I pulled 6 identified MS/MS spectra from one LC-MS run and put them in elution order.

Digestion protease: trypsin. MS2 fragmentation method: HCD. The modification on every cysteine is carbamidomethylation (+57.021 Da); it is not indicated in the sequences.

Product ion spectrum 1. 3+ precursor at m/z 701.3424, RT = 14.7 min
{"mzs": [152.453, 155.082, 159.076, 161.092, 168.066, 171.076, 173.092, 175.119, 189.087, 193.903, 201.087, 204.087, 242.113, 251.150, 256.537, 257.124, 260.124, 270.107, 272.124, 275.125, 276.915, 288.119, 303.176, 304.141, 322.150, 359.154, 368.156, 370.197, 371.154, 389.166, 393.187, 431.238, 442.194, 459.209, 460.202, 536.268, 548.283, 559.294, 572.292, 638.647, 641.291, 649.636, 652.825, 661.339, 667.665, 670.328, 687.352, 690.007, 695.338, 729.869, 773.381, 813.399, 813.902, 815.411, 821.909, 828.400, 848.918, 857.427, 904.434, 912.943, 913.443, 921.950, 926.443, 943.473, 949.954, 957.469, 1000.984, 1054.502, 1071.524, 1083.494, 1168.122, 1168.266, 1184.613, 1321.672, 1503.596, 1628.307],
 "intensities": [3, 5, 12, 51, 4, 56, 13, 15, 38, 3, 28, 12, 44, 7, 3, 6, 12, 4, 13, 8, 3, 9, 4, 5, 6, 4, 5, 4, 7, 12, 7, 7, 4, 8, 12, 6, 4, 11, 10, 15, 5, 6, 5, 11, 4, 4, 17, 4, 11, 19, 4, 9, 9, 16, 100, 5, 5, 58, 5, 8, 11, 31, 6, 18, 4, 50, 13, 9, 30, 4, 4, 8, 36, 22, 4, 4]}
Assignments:
m/z 159.076: int(SA)
m/z 161.092: a2
m/z 171.076: b2-H2O
m/z 173.092: int(AE-CO)
m/z 175.119: y1
m/z 189.087: b2
m/z 201.087: int(AE)
m/z 242.113: b3-H2O
m/z 251.150: int(HL)
m/z 257.124: int(QQ)
m/z 260.124: b3
m/z 270.107: int(SAE-H2O)
m/z 272.124: int(AEA)
m/z 275.125: int(HH)
m/z 288.119: int(SAE)
m/z 303.176: y2
m/z 304.141: int(PSH-H2O)
m/z 322.150: int(PSH)
m/z 359.154: int(SAEA)
m/z 371.154: b4-H2O
m/z 389.166: b4
m/z 393.187: int(APSH)
m/z 431.238: y3
m/z 442.194: b5-H2O
m/z 459.209: int(PSHH)
m/z 460.202: b5
m/z 536.268: y8^2
m/z 559.294: y4
m/z 572.292: int(PSHHL)
m/z 638.647: y16^3
m/z 652.825: y10-NH3^2
m/z 661.339: y10^2
m/z 670.328: y5-NH3
m/z 687.352: y5
m/z 695.338: precursor-H2O^3
m/z 729.869: y11^2
m/z 773.381: y12^2
m/z 813.399: y13-NH3^2
m/z 813.902: y13-NH3^2 iso1
m/z 815.411: y6
m/z 821.909: y13^2
m/z 848.918: y14-NH3^2
m/z 857.427: y14^2
m/z 912.943: y15-H2O^2
m/z 913.443: y15-NH3^2
m/z 921.950: y15^2
m/z 926.443: y7-NH3
m/z 943.473: y7
m/z 957.469: y16^2
m/z 1000.984: y17^2
m/z 1054.502: y8-NH3
m/z 1071.524: y8
m/z 1184.613: y9
m/z 1321.672: y10
Possible identities: {"TSAEAPSHHLQQQQQQQR": "near certain"}
Molecular formula: C85H136N32O31
Bonds covered: 17 of 17
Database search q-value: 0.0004

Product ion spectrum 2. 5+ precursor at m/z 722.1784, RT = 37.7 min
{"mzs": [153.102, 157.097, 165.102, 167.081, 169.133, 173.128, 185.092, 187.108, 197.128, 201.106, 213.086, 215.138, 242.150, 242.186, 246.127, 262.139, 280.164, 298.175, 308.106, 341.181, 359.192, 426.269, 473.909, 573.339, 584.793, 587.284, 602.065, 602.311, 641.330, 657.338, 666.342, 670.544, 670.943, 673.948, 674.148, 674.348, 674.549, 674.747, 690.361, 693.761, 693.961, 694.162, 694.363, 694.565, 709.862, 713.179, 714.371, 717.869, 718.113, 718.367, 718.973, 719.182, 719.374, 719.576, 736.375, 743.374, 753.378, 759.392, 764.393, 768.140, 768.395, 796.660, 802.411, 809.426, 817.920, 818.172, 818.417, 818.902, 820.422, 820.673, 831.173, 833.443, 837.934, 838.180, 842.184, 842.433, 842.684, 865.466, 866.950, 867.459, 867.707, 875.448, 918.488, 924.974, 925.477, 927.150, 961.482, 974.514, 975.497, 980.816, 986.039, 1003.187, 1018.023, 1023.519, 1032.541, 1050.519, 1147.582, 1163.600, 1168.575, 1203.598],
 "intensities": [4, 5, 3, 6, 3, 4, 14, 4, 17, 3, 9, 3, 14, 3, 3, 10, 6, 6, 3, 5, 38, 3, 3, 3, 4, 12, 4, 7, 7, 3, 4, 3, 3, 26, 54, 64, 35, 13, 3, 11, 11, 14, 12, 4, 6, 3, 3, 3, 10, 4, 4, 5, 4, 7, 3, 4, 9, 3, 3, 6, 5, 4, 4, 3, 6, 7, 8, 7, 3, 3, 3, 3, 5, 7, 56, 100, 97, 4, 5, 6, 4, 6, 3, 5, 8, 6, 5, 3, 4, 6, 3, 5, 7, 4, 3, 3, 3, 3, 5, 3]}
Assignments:
m/z 242.150: b3
m/z 262.139: y2
m/z 341.181: y3-H2O
m/z 359.192: y3
m/z 584.793: y11^2
m/z 587.284: y5
m/z 641.330: y12^2
m/z 673.948: y31^5
m/z 674.148: y31^5 iso1
m/z 674.348: y31^5 iso2
m/z 674.549: y31^5 iso3
m/z 693.761: y32^5
m/z 693.961: y32^5 iso1
m/z 694.162: y32^5 iso2
m/z 694.363: y32^5 iso3
m/z 709.862: y13^2
m/z 743.374: y7
m/z 753.378: y14^2
m/z 802.411: y23^3
m/z 818.902: y15^2
m/z 875.448: y16^2
m/z 924.974: y17^2
m/z 925.477: y17^2 iso1
m/z 974.514: b9
m/z 980.816: y27^3
m/z 986.039: b19^2
m/z 1018.023: y19^2
m/z 1023.519: y28^3
m/z 1163.600: b22^2
m/z 1168.575: y11
Possible identities: {"AAVPSIKFCLDNGAKSVVLMSHLGRPDGVPMPDK": "near certain"}
Molecular formula: C158H260N44O46S3
Bonds covered: 18 of 33
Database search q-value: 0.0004

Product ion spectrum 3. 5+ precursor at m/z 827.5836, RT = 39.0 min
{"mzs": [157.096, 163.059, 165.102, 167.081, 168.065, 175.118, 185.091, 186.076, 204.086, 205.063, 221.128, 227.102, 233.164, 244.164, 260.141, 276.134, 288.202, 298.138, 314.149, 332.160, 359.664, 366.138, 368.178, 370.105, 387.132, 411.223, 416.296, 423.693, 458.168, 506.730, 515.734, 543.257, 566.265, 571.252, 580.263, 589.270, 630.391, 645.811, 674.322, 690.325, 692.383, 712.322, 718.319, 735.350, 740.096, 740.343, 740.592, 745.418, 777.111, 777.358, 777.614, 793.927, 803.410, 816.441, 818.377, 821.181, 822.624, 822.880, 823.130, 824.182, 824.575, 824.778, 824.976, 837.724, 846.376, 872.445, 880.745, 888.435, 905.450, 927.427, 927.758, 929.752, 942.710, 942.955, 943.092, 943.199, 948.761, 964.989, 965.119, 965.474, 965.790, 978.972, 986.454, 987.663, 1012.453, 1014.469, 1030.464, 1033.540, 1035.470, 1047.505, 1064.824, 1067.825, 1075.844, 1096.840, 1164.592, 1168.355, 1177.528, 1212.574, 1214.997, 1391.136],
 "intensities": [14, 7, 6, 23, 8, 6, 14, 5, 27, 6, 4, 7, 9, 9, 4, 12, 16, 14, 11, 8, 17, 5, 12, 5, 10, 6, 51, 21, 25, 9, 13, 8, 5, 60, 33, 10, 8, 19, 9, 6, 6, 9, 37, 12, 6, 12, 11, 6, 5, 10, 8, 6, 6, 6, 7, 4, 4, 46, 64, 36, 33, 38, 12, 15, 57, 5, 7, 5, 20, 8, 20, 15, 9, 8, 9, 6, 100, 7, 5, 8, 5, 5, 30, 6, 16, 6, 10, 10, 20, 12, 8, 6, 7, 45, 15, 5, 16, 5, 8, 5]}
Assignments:
m/z 157.096: int(PS-CO)
m/z 167.081: int(PS-H2O)
m/z 185.091: int(PS)
m/z 205.063: int(GM[Oxidation])
m/z 227.102: int(PE)
m/z 260.141: int(MK)
m/z 276.134: int(FQ)
m/z 298.138: int(PEA)
m/z 314.149: int(PSF-H2O)
m/z 332.160: int(PSF)
m/z 387.132: b3
m/z 411.223: int(PEAL)
m/z 416.296: y3
m/z 458.168: b4
m/z 543.257: a5
m/z 571.252: b5
m/z 630.391: y5
m/z 690.325: a6
m/z 718.319: b6
m/z 745.418: y6
m/z 824.182: precursor-NH3^5
m/z 837.724: y21^3
m/z 846.376: b7
m/z 880.745: y22^3
m/z 905.450: y7
m/z 929.752: y23^3
m/z 948.761: y24^3
m/z 978.972: y16^2
m/z 986.454: y25^3
m/z 1012.453: b9-H2O
m/z 1030.464: b9
m/z 1033.540: y8
m/z 1035.470: y26^3
m/z 1047.505: y17^2
m/z 1096.840: y28^3
m/z 1164.592: y9
m/z 1177.528: b10
m/z 1212.574: y20^2
Possible identities: {"CPEALFQPSFLGM[Oxidation]ESCGIHETTFNSIMKCDVDIRK": "near certain"}
Molecular formula: C177H277N47O57S5
Bonds covered: 20 of 34
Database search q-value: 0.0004

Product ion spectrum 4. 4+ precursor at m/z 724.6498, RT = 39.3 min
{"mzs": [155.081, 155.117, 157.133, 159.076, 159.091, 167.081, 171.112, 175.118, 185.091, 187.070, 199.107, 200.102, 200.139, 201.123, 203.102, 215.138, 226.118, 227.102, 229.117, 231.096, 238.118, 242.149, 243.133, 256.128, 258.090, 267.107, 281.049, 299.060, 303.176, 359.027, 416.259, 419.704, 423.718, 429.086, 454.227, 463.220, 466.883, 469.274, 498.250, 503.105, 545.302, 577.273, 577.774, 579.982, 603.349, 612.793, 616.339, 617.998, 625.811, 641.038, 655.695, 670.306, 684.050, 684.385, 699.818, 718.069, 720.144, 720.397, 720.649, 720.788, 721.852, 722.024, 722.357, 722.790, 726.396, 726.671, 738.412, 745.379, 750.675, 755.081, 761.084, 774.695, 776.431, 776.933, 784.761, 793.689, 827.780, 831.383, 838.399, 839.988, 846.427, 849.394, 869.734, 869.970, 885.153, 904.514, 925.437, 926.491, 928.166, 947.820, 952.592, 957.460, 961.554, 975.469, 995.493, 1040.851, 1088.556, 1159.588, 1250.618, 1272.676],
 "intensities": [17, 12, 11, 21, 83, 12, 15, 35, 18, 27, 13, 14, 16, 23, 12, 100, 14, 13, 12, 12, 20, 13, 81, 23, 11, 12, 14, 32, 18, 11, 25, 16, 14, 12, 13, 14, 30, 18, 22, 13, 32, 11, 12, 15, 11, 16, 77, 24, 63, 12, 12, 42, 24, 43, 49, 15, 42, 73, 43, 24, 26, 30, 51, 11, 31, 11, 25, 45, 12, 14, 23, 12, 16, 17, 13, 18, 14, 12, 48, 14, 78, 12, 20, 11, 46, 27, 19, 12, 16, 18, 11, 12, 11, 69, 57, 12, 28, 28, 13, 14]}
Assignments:
m/z 175.118: y1
m/z 215.138: a2
m/z 243.133: b2
m/z 303.176: y2
m/z 416.259: y3
m/z 423.718: y7^2
m/z 545.302: y4
m/z 603.349: b18^3
m/z 616.339: y5
m/z 641.038: b19^3
m/z 684.050: b20^3
m/z 684.385: b20^3 iso1
m/z 720.144: precursor-H2O^4
m/z 720.397: precursor-NH3^4
m/z 720.649: precursor-NH3^4 iso1
m/z 745.379: y6
m/z 776.933: b15^2
m/z 846.427: y7
m/z 885.153: y25^3
m/z 904.514: b18^2
m/z 928.166: y26^3
m/z 957.460: y8-H2O
m/z 975.469: y8
m/z 1088.556: y9
m/z 1159.588: y10
m/z 1272.676: y11
Possible identities: {"IEGEGSVLQAKLKAQALAIETEAELQR": "near certain"}
Molecular formula: C125H215N35O43
Bonds covered: 14 of 26
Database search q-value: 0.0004

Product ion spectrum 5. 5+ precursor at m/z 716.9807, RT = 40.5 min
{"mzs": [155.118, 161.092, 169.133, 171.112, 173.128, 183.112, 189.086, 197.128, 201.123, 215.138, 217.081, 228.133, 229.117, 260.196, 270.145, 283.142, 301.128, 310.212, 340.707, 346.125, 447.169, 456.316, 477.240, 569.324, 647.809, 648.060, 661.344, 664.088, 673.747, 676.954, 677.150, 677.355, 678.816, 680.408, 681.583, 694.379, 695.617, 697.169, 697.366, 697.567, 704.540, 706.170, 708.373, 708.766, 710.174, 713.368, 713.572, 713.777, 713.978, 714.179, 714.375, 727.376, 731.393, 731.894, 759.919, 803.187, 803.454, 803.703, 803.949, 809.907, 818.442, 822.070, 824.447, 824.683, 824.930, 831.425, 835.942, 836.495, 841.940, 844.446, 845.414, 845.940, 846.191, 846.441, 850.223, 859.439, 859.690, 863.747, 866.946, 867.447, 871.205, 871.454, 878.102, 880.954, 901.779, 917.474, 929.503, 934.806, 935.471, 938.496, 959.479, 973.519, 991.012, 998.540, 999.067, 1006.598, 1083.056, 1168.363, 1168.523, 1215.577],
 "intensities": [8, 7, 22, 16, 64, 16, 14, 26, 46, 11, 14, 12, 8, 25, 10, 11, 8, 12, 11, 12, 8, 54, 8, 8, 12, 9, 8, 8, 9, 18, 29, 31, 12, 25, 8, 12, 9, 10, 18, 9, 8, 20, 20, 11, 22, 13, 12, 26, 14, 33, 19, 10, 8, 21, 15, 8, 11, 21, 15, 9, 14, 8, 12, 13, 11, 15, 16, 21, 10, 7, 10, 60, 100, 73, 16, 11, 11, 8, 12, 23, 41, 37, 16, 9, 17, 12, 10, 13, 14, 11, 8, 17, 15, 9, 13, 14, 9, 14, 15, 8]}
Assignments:
m/z 173.128: a2
m/z 183.112: b2-H2O
m/z 201.123: b2
m/z 228.133: int(GLG)
m/z 260.196: y2
m/z 270.145: b3-H2O
m/z 310.212: int(PVL)
m/z 340.707: y6^2
m/z 346.125: int(SEE)
m/z 447.169: int(TSEE)
m/z 456.316: y4
m/z 676.954: y30^5
m/z 677.150: y30^5 iso1
m/z 677.355: y30^5 iso2
m/z 680.408: y6
m/z 697.169: y31^5
m/z 697.366: y31^5 iso1
m/z 697.567: y31^5 iso2
m/z 713.572: precursor-NH3^5
m/z 713.777: precursor-NH3^5 iso1
m/z 713.978: precursor-NH3^5 iso2
m/z 714.179: precursor-NH3^5 iso3
m/z 836.495: y8
m/z 878.102: b23^3
m/z 934.806: b25^3
m/z 999.067: y19^2
m/z 1006.598: y10
Possible identities: {"VTSEELHYFVQNHFTSARMALIGLGVSHPVLK": "very likely"}
Molecular formula: C163H254N44O45S
Bonds covered: 10 of 31
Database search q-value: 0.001

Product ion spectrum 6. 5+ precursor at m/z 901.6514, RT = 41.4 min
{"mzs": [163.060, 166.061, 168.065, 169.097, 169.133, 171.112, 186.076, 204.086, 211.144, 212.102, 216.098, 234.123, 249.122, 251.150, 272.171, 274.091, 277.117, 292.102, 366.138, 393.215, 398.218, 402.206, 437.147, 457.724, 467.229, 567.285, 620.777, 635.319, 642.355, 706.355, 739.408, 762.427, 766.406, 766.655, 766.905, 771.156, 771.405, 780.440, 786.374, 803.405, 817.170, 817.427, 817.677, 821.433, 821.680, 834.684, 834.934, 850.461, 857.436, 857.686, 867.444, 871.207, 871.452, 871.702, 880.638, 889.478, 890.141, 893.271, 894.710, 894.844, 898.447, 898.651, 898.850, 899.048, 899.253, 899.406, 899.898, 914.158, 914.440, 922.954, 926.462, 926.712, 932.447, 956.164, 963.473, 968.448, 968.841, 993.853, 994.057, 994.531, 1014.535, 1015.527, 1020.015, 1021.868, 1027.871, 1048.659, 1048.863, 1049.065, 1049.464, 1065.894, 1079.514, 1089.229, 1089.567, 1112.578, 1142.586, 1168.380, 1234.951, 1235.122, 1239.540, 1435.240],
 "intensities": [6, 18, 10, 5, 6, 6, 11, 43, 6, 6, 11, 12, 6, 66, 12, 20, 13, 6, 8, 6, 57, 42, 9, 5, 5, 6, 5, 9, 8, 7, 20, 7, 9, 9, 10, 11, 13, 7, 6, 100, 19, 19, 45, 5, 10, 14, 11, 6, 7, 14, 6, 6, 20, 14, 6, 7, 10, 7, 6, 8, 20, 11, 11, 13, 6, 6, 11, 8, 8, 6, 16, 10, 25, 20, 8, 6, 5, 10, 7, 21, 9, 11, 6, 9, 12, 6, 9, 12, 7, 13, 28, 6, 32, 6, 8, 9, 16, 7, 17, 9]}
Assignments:
m/z 251.150: b2
m/z 393.215: y3
m/z 398.218: b3
m/z 402.206: y7^2
m/z 437.147: int(CFE)
m/z 457.724: y8-H2O^2
m/z 635.319: y5
m/z 642.355: y6-CH4SO
m/z 706.355: y6
m/z 739.408: y7-CH4SO
m/z 762.427: b7-H2O
m/z 780.440: b7
m/z 786.374: y7-NH3
m/z 803.405: y7
m/z 889.478: b24^3
m/z 914.440: y8-H2O
m/z 932.447: y8
m/z 956.164: b26^3
m/z 993.853: b27^3
m/z 1014.535: b9
m/z 1079.514: y9
m/z 1089.229: b30^3
m/z 1142.586: b31^3
m/z 1239.540: y10
Possible identities: {"IHFPLATYAPVISAEKAYHEQLSVAEITNACFEPANQM[Oxidation]VK": "very likely"}
Molecular formula: C203H311N51O61S2
Bonds covered: 14 of 39
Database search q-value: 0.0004